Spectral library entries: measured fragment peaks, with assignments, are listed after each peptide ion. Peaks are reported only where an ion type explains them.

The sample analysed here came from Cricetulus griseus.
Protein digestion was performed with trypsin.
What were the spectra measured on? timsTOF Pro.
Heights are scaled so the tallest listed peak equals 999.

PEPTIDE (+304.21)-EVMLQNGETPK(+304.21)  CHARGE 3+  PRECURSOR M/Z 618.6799
406.27: 51 a1
434.26: 260 b1
451.32: 223 y1
505.33: 103 a2
533.32: 476 b2
548.37: 525 y2
636.37: 74 a3
649.42: 139 y3
664.36: 999 b3
777.45: 330 b4
835.49: 50 y5
905.51: 132 b5
Reliability: 99%